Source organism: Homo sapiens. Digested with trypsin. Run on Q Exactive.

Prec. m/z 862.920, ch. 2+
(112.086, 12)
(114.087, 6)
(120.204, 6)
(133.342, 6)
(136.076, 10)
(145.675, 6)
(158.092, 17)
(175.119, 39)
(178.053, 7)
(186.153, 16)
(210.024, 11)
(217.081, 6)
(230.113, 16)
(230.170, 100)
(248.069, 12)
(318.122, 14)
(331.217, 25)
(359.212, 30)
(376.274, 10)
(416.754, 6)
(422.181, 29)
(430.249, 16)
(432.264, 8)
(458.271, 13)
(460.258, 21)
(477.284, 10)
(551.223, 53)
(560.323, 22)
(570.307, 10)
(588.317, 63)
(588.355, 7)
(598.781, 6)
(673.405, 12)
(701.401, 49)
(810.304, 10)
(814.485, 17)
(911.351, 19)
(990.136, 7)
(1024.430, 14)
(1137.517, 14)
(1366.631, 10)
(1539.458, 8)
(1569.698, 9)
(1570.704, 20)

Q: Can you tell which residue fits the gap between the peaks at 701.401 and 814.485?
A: Peak-to-peak difference 113.084; matches leucine or isoleucine (L/I), residue mass 113.084.

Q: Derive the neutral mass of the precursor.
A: 1723.825 Da, obtained as 2 × (m/z − 1.00728).

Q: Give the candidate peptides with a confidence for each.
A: [TMT6plex]-ETQIITGSDESC[Carbamidomethyl]R - 99%

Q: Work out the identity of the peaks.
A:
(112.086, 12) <immonium R-NH3>
(114.087, 6) <n/a>
(120.204, 6) <n/a>
(133.342, 6) <n/a>
(136.076, 10) <n/a>
(145.675, 6) <n/a>
(158.092, 17) <y1-NH3>
(175.119, 39) <y1>
(178.053, 7) <n/a>
(186.153, 16) <n/a>
(210.024, 11) <n/a>
(217.081, 6) <internal ES>
(230.113, 16) <internal TQ>
(230.170, 100) <whole tag>
(248.069, 12) <internal SC[Carbamidomethyl]>
(318.122, 14) <y2-NH3>
(331.217, 25) <a1>
(359.212, 30) <b1>
(376.274, 10) <n/a>
(416.754, 6) <n/a>
(422.181, 29) <y3>
(430.249, 16) <n/a>
(432.264, 8) <a2>
(458.271, 13) <n/a>
(460.258, 21) <b2>
(477.284, 10) <n/a>
(551.223, 53) <y4>
(560.323, 22) <a3>
(570.307, 10) <b3-H2O>
(588.317, 63) <b3>
(588.355, 7) <n/a>
(598.781, 6) <n/a>
(673.405, 12) <a4>
(701.401, 49) <b4>
(810.304, 10) <y7>
(814.485, 17) <b5>
(911.351, 19) <y8>
(990.136, 7) <n/a>
(1024.430, 14) <y9>
(1137.517, 14) <y10>
(1366.631, 10) <y12>
(1539.458, 8) <n/a>
(1569.698, 9) <n/a>
(1570.704, 20) <n/a>

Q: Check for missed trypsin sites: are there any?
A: None.

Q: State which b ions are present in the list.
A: b1, b2, b3, b4 and b5.

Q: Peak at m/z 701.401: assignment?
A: m/z 701.401 is identified as b4, representing the first 4 residues (ETQI), charge 1+.

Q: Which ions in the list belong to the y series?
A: y1, y3, y4, y7, y8, y9, y10 and y12.